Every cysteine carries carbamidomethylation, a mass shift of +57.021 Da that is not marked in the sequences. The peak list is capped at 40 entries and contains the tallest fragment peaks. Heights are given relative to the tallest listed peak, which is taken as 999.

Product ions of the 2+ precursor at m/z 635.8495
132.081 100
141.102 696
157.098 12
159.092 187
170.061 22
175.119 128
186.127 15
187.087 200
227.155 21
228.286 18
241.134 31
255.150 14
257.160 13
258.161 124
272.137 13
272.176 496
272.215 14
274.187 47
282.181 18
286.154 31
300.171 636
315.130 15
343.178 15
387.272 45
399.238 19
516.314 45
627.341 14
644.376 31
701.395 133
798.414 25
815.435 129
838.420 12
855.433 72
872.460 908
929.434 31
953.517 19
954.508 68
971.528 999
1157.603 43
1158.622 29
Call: LWVGNGQEIVR
P(correct): 99%
Elemental formula: C57H91N17O16 | Monoisotopic mass: 1269.6830 Da | Error: +1.2 ppm | Share of listed intensity explained: 77% | Bonds covered: 10 of 10 | Observed mass: 1269.684 Da | Order taken from the database: none
Ion assignments:
* 157.098 = VG internal
* 159.092 = imm W
* 175.119 = y1
* 257.160 = y2-NH3
* 258.161 = WV-CO internal
* 272.176 = a2
* 274.187 = y2
* 286.154 = WV internal
* 300.171 = b2
* 315.130 = GQE internal
* 343.178 = WVG internal
* 387.272 = y3
* 399.238 = b3
* 516.314 = y4
* 627.341 = precursor-NH3++
* 644.376 = y5
* 701.395 = y6
* 798.414 = y7-NH3
* 815.435 = y7
* 855.433 = y8-NH3
* 872.460 = y8
* 953.517 = y9-H2O
* 954.508 = y9-NH3
* 971.528 = y9
* 1157.603 = y10

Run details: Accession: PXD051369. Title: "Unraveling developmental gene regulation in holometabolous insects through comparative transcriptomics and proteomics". Sample species: Bombyx mori. Sample details: material: whole animal; time: egg, freshly laid (white); stage: egg. Digestion: trypsin. Setup: Orbitrap Exploris 480, HCD.